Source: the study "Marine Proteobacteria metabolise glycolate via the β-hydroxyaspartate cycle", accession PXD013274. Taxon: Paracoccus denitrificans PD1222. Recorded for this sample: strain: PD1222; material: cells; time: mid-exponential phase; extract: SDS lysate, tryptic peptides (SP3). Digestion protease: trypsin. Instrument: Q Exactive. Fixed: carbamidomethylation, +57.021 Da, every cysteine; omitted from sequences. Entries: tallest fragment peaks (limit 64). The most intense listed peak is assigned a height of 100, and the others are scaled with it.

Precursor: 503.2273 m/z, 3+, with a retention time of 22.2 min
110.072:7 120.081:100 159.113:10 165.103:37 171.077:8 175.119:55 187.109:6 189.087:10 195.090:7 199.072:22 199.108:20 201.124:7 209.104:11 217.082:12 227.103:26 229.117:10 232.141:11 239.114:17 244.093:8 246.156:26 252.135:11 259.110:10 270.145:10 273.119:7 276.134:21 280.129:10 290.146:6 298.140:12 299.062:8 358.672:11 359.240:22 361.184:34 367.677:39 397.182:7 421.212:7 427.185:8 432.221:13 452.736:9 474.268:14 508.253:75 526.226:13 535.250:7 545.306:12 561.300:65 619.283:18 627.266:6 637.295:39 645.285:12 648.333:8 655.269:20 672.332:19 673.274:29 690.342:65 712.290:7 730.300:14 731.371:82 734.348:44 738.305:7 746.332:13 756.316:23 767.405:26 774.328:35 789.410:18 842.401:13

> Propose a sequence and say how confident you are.
EEREETPEFADR
Confidence: 0.99
Alternative assignments: nothing close

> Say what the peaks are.
F immonium = 120.081; y4 = 508.253; y1 = 175.119; y6 = 734.348; y5 = 637.295; y6^2 = 367.677; b6 = 774.328; y3 = 361.184; b5 = 673.274; int(PE) = 227.103; b6-18 = 756.316; b5-18 = 655.269; int(TP) = 199.108; y5-18 = 619.283; a6 = 746.332; b4-18 = 526.226; a5 = 645.285; y6-18^2 = 358.672; b7-18^2 = 427.185; b3-18 = 397.182; y2-17 = 273.119; y2 = 290.146

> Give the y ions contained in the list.
y1, y2, y3, y4, y5 and y6.